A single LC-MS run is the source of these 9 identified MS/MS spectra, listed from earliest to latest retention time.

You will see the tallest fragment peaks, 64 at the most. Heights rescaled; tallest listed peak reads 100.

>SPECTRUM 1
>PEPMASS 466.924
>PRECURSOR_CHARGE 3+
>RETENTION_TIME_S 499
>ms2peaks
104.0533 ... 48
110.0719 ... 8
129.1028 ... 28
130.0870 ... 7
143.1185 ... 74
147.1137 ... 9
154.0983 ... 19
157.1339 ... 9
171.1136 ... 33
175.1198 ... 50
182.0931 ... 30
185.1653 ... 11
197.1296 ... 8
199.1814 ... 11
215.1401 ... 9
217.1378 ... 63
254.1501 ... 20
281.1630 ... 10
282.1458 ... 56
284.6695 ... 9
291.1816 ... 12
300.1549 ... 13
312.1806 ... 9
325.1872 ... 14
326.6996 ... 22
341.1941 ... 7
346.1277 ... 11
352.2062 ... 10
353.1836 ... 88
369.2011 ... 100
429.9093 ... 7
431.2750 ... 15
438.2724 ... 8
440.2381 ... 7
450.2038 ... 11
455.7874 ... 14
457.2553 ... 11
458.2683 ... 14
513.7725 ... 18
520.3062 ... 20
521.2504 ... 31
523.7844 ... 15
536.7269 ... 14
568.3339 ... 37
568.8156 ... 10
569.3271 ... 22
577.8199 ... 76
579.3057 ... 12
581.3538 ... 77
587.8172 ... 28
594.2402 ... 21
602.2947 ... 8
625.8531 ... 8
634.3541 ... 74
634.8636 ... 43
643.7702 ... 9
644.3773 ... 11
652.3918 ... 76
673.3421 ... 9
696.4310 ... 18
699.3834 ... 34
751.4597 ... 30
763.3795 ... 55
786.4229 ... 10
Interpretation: MLDETLKHAGRK (prob. 0.99)
Molecular formula: C59H103N19O18S
Share of listed intensity explained: 23%
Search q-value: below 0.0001
Fragment ions: 104.0533 imm. M; 110.0719 imm. H; 129.1028 y1-H2O; 130.0870 y1-NH3; 147.1137 y1; 217.1378 a2; 284.6695 y5^2; 346.1277 internal DET; 431.2750 y4; 455.7874 y8^2; 520.3062 y9^2; 568.3339 y5; 568.8156 y10-H2O^2; 577.8199 y10^2; 625.8531 y11-NH3^2; 696.4310 y6

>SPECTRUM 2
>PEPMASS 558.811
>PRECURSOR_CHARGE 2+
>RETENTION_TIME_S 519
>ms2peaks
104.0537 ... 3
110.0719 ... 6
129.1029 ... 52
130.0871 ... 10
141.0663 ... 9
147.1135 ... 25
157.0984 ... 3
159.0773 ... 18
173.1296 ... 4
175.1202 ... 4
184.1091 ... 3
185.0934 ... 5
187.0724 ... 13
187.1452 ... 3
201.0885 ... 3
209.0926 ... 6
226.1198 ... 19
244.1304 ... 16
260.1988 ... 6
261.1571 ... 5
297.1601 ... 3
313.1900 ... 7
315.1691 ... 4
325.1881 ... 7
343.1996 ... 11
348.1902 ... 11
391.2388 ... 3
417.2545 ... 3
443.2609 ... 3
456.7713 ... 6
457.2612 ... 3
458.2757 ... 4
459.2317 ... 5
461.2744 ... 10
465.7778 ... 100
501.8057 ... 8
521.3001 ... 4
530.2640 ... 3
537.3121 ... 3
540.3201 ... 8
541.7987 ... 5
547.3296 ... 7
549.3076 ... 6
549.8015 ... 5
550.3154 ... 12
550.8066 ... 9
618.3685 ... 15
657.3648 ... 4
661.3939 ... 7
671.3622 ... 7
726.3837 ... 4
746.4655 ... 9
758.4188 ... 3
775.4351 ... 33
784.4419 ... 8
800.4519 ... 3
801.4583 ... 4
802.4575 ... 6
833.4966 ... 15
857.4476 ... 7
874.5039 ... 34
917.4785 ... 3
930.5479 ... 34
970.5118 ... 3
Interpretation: GEPSKAGVMLK (prob. 0.99)
Molecular formula: C48H85N13O15S
Share of listed intensity explained: 54%
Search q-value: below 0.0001
Fragment ions: 104.0537 imm. M; 129.1029 y1-H2O; 130.0871 y1-NH3; 147.1135 y1; 157.0984 internal GV; 159.0773 a2; 185.0934 internal PS; 187.0724 b2; 260.1988 y2; 313.1900 internal PSK; 391.2388 y3; 417.2545 y8^2; 456.7713 y9-H2O^2; 457.2612 y9-NH3^2; 465.7778 y9^2; 521.3001 y10-H2O^2; 540.3201 internal PSKAGV; 547.3296 y5; 549.8015 parent-H2O^2; 618.3685 y6; 726.3837 b8; 746.4655 y7; 833.4966 y8; 930.5479 y9; 970.5118 b10

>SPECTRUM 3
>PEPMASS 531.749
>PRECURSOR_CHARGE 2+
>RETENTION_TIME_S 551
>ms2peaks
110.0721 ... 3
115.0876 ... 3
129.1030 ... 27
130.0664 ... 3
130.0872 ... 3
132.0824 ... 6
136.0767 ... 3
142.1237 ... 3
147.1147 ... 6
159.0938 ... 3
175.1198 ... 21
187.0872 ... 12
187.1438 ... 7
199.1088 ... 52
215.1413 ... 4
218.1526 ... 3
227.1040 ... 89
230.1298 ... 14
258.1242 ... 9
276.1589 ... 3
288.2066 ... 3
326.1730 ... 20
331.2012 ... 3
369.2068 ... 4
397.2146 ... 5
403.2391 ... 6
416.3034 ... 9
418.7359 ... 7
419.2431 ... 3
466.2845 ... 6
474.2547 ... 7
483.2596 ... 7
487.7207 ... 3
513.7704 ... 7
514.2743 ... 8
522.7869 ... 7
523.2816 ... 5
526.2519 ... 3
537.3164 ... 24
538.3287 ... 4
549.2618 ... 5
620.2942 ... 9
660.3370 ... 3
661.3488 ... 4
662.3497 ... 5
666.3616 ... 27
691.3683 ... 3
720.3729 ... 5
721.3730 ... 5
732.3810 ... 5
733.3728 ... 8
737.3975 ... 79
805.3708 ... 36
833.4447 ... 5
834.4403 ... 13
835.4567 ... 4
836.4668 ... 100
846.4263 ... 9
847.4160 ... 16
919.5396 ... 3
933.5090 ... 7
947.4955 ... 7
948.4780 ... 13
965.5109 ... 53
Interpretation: AWGQASDEAK (prob. 0.90)
Molecular formula: C45H67N13O17
Share of listed intensity explained: 14%
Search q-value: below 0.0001
Fragment ions: 129.1030 y1-H2O; 130.0872 y1-NH3; 147.1147 y1; 159.0938 imm. W; 218.1526 y2; 230.1298 a2; 258.1242 b2; 487.7207 y9-NH3^2; 549.2618 y5; 620.2942 y6; 805.3708 y8

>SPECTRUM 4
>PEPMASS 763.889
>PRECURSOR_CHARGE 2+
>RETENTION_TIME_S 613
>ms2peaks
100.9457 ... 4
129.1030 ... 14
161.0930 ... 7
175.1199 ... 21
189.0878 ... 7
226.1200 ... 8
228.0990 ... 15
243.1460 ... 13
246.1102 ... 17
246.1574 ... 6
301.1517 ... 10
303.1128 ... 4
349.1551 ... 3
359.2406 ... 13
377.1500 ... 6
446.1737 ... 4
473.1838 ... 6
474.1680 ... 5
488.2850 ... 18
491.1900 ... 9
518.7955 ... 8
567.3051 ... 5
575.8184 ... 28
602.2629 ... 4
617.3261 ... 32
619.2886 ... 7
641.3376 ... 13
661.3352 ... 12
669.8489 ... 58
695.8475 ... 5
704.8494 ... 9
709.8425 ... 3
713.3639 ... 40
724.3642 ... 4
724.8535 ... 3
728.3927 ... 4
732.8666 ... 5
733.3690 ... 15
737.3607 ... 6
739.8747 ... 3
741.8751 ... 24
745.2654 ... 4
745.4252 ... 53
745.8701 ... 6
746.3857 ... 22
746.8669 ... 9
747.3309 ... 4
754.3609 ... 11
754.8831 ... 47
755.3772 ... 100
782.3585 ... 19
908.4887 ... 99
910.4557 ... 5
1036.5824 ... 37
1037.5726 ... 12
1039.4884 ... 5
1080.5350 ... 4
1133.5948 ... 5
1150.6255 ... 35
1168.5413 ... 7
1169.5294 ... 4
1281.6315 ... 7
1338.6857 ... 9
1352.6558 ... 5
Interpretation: TSGMNKYKEEIAR (prob. 0.99)
Molecular formula: C64H107N19O22S
Share of listed intensity explained: 82%
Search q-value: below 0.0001
Fragment ions: 161.0930 a2; 175.1199 y1; 189.0878 b2; 228.0990 b3-H2O; 243.1460 internal NK; 246.1102 b3; 246.1574 y2; 303.1128 internal GMN; 349.1551 a4; 359.2406 y3; 377.1500 b4; 473.1838 b5-H2O; 474.1680 b5-NH3; 488.2850 y4; 491.1900 b5; 518.7955 y8^2; 567.3051 y9-NH3^2; 575.8184 y9^2; 602.2629 b6-NH3; 617.3261 y5; 619.2886 b6; 641.3376 y10^2; 661.3352 y11-NH3^2; 669.8489 y11^2; 704.8494 y12-NH3^2; 713.3639 y12^2; 728.3927 y6-NH3; 745.4252 y6; 754.3609 a7; 754.8831 parent-H2O^2; 755.3772 parent-NH3^2; 782.3585 b7; 908.4887 y7; 910.4557 b8; 1036.5824 y8; 1039.4884 b9; 1133.5948 y9-NH3; 1150.6255 y9; 1168.5413 b10; 1281.6315 b11; 1338.6857 y11; 1352.6558 b12

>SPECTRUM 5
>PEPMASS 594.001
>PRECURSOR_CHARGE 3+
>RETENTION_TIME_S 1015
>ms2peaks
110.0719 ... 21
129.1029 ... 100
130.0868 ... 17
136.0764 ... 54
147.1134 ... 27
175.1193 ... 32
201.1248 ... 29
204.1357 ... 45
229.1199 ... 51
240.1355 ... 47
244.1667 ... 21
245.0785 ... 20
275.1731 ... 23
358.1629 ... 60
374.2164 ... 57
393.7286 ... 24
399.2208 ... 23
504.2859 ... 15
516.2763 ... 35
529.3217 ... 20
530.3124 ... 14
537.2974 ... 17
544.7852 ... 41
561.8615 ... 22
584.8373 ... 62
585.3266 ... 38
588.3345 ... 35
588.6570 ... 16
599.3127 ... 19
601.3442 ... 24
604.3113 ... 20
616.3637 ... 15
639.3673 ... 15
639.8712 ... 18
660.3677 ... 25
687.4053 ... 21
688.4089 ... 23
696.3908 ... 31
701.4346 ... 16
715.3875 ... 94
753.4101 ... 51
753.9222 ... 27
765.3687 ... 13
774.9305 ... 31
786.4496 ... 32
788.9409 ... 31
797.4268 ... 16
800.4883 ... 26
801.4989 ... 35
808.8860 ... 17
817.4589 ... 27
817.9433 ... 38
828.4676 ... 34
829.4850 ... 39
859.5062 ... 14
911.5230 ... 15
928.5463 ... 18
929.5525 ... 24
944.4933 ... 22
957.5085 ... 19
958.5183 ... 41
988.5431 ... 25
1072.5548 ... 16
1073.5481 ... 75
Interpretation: RALEEPLRQIANNAGK (prob. 0.90)
Molecular formula: C75H130N26O24
Share of listed intensity explained: 21%
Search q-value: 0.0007
Fragment ions: 129.1029 y1-H2O; 130.0868 y1-NH3; 147.1134 y1; 204.1357 y2; 275.1731 y3; 588.3345 parent-NH3^3; 599.3127 b5; 639.3673 b11^2; 639.8712 b11^2 13C; 696.3908 b12^2; 753.4101 b13^2; 788.9409 b14^2
Looks chimeric with: IDEINNLGAAR, 2+, precursor 593.32. Ions: 175.1193 y1; 229.1199 b2; 358.1629 b3; 374.2164 y4; 601.3442 y6; 715.3875 y7; 828.4676 y8; 957.5085 y9

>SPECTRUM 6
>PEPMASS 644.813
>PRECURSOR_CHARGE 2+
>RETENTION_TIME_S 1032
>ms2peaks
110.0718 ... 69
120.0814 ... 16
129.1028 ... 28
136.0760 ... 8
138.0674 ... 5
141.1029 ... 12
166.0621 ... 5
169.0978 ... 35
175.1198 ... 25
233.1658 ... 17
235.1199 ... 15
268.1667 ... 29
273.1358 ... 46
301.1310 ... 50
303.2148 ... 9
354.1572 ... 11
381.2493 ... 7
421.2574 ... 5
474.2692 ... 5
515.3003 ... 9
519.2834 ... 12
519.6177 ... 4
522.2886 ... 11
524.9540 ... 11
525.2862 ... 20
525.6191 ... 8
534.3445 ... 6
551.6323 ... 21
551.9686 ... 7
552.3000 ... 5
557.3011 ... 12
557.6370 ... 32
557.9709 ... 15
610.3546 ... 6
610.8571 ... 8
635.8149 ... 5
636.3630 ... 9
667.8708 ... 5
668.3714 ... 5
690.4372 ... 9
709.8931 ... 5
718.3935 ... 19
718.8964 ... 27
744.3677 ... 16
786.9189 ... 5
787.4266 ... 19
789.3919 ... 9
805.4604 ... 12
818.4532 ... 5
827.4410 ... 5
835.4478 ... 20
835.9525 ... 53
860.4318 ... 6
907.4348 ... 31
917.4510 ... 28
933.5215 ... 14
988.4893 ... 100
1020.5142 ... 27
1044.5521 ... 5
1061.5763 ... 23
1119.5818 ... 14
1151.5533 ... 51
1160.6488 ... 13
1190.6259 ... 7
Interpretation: HYAGAWEEAVR (prob. 0.99)
Molecular formula: C58H81N17O17
Share of listed intensity explained: 36%
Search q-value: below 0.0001
Fragment ions: 110.0718 imm. H; 136.0760 imm. Y; 175.1198 y1; 273.1358 a2; 301.1310 b2; 354.1572 b3-H2O; 474.2692 y4; 789.3919 y6; 860.4318 y7; 917.4510 y8; 988.4893 y9; 1151.5533 y10
Looks chimeric with: KVQQDGVIFVR, 2+, precursor 644.88. Ions: 421.2574 y3; 534.3445 y4; 690.4372 y6; 805.4604 y7; 933.5215 y8; 1061.5763 y9; 1160.6488 y10

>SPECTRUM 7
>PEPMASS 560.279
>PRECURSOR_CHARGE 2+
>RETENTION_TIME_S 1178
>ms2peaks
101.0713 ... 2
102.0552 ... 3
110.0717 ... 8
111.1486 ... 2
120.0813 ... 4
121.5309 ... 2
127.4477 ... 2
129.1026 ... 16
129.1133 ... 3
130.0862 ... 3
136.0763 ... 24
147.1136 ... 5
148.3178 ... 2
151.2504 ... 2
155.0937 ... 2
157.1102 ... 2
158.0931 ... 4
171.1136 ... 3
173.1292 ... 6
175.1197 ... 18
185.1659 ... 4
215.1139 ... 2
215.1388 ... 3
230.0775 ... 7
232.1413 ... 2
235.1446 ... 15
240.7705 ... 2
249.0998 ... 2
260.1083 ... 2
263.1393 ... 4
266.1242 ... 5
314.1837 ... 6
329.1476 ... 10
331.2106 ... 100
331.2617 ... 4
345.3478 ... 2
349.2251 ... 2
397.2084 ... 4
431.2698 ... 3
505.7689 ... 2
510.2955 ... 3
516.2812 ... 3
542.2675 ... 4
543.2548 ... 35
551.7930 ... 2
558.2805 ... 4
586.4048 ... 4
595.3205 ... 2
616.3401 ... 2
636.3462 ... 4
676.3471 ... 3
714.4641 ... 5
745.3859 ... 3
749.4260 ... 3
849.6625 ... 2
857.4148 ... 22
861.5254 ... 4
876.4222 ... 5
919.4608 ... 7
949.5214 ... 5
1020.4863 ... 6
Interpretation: VYSEMISYK (prob. 0.99)
Molecular formula: C51H78N10O16S
Share of listed intensity explained: 25%
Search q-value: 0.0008
Fragment ions: 102.0552 imm. E; 129.1026 y1-H2O; 130.0862 y1-NH3; 136.0763 imm. Y; 147.1136 y1; 235.1446 a2; 263.1393 b2; 397.2084 y3; 510.2955 y4; 857.4148 y7; 1020.4863 y8

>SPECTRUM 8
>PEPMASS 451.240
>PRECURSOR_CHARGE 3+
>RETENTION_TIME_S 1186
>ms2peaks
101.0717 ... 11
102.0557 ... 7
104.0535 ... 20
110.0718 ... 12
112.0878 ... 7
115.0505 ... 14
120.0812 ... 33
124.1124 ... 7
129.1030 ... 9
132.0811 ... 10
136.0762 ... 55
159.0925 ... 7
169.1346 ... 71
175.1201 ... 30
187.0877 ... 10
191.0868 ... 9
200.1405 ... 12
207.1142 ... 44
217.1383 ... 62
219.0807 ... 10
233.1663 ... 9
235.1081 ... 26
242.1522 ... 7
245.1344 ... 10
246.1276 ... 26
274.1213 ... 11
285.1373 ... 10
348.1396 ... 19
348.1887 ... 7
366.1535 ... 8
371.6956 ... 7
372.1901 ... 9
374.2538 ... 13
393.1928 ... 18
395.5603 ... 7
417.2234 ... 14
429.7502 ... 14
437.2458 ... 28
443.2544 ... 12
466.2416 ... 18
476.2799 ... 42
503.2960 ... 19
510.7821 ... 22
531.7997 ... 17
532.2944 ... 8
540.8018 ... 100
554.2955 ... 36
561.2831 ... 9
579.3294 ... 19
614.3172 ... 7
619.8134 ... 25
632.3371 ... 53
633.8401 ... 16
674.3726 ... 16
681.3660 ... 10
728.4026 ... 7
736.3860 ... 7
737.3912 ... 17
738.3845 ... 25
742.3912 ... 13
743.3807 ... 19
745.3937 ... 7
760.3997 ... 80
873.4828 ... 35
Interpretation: IMSFIQEEARK (prob. 0.99)
Molecular formula: C59H98N16O18S
Share of listed intensity explained: 39%
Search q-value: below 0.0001
Fragment ions: 101.0717 imm. Q; 102.0557 imm. E; 104.0535 imm. M; 112.0878 imm. R-NH3; 120.0812 imm. F; 129.1030 y1-H2O; 217.1383 a2; 245.1344 b2; 371.6956 y6-H2O^2; 372.1901 y6-NH3^2; 374.2538 y3; 437.2458 y7^2; 503.2960 y4; 510.7821 y8^2; 554.2955 y9^2; 619.8134 y10^2; 632.3371 y5; 742.3912 y6-H2O; 743.3807 y6-NH3; 760.3997 y6; 873.4828 y7

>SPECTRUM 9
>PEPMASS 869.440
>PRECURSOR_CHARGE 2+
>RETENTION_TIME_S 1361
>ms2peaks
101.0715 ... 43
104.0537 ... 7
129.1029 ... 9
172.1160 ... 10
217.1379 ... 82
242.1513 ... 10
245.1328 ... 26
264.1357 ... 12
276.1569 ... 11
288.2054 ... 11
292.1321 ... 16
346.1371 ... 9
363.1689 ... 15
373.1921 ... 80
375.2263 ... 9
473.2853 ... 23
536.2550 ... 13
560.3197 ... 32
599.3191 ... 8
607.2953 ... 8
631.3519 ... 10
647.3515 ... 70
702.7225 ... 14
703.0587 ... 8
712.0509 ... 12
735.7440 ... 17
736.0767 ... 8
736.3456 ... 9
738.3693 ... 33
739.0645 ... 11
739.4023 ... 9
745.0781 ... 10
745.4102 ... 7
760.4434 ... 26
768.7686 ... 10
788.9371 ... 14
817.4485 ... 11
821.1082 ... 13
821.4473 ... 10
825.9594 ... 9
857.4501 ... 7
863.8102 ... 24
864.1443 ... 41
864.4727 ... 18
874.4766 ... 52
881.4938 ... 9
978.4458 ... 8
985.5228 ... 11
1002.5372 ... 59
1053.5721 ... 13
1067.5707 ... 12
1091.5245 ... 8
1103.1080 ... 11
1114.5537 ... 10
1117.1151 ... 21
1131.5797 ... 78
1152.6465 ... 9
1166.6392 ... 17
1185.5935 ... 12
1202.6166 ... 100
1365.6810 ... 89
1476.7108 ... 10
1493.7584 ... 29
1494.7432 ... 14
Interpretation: MIQYAEQNLSSGQRI (prob. 0.99)
Molecular formula: C73H120N22O25S
Share of listed intensity explained: 70%
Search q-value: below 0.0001
Fragment ions: 101.0715 imm. Q; 104.0537 imm. M; 217.1379 a2; 242.1513 internal IQ; 245.1328 b2; 264.1357 internal QY-CO; 288.2054 y2; 292.1321 internal QY; 363.1689 internal QYA; 373.1921 b3; 473.2853 y4; 536.2550 b4; 560.3197 y5; 607.2953 b5; 647.3515 y6; 736.3456 b6; 738.3693 y13-H2O^2; 760.4434 y7; 857.4501 y8-NH3; 874.4766 y8; 978.4458 b8; 985.5228 y9-NH3; 1002.5372 y9; 1091.5245 b9; 1114.5537 y10-NH3; 1131.5797 y10; 1185.5935 y11-NH3; 1202.6166 y11; 1365.6810 y12; 1476.7108 y13-NH3; 1493.7584 y13

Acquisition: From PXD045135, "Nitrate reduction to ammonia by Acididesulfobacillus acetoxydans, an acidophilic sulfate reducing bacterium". The biological source of the sample is Acididesulfobacillus acetoxydans. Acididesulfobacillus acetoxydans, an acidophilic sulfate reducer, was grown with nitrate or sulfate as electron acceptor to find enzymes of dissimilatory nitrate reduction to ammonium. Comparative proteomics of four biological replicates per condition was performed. Sample details: strain: DSM 29876; material: cells; medium: anoxic basal medium with glycerol and yeast extract; time: mid-exponential phase; treatment: nitrate as electron acceptor (20 mM nitrate). The protease used was trypsin. Spectra from Orbitrap Exploris 480, fragmentation method HCD.